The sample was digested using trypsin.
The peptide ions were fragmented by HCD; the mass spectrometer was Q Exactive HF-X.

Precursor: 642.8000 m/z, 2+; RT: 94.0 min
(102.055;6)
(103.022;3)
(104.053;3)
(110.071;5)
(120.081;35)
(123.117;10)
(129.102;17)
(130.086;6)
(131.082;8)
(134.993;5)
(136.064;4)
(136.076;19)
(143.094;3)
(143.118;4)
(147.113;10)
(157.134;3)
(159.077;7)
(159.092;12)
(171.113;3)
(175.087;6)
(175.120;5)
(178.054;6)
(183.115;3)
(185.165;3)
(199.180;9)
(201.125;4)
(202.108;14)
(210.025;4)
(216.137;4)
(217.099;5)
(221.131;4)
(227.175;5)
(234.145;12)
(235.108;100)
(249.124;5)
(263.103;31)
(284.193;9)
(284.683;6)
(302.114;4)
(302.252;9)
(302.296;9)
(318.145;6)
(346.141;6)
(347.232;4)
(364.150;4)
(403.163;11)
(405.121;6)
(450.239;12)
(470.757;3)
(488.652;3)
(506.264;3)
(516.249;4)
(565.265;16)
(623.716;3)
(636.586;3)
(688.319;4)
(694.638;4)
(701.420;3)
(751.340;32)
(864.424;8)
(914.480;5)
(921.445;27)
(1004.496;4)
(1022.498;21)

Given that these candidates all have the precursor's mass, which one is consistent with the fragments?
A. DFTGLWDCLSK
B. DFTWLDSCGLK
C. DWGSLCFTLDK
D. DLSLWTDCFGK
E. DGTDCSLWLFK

DFTGLWDCLSK (A). Counting the matched b and y ions gives 11 for A, 5 for B, 2 for C, 1 for D and 1 for E.

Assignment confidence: 99%
Fragment ions: 120.081 [imm F], 129.102 [y1-H2O+], 130.086 [y1-NH3+], 131.082 [TG-CO internal], 143.118 [GL-CO internal], 147.113 [y1+], 159.077 [TG internal], 159.092 [imm W], 171.113 [GL internal], 201.125 [LS internal], 216.137 [y2-H2O+], 217.099 [CL internal], 221.131 [FT-CO internal], 234.145 [y2+], 235.108 [a2+], 249.124 [FT internal], 263.103 [b2+], 302.114 [WD internal], 346.141 [b3-H2O+], 347.232 [y3+], 364.150 [b3+], 403.163 [b4-H2O+], 405.121 [WDC internal], 450.239 [y4+], 516.249 [b5-H2O+], 565.265 [y5+], 751.340 [y6+], 864.424 [y7+], 921.445 [y8+], 1004.496 [y9-H2O+], 1022.498 [y9+]